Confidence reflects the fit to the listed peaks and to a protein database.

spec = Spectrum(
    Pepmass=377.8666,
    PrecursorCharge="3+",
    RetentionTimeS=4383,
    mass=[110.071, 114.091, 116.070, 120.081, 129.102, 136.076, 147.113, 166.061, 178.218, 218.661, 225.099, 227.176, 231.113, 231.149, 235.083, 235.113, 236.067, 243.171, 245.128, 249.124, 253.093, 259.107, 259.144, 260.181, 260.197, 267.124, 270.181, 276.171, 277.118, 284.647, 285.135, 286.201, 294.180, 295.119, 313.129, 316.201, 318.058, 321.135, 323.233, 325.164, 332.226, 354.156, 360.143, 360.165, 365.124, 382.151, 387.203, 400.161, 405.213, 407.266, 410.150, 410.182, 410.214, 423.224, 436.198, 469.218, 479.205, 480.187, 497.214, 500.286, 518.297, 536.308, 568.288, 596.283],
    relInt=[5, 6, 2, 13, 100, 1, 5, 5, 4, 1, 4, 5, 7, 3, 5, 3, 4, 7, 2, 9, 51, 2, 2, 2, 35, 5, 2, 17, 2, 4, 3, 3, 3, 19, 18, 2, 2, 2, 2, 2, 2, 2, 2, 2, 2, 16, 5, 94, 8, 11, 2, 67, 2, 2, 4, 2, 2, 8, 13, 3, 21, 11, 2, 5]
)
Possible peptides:
  DHFPVEFKL 0.99
Modifications: none | Formula: C55H78N12O14 | Calculated monoisotopic mass: 1130.5760 Da | Explained intensity: 53% | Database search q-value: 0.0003 | Taxon: Homo sapiens | Neutral mass: 1130.578 Da | Order not shown by the fragments: D1-H2, K8-L9
Fragment annotation:
260.197 y2
407.266 y3
536.308 y4
253.093 b2
400.161 b3
497.214 b4
596.283 b5
114.091 y1-H2O
243.171 y2-NH3
518.297 y4-H2O
235.083 b2-H2O
382.151 b3-H2O
479.205 b4-H2O
225.099 a2
469.218 a4
568.288 a5
245.128 int. FP
249.124 int. EF-CO
259.107 int. EF-H2O
276.171 int. FK
277.118 int. EF
285.135 int. HF
387.203 int. EFK-H2O
405.213 int. EFK
110.071 imm. H
120.081 imm. F

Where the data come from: This sample is of Homo sapiens origin. Recorded for this sample: extract: HLA-I bound peptides (immunoprecipitation). Protease treatment was omitted before the peptides were measured. Acquisition details: instrument Orbitrap Fusion Lumos, fragmentation HCD.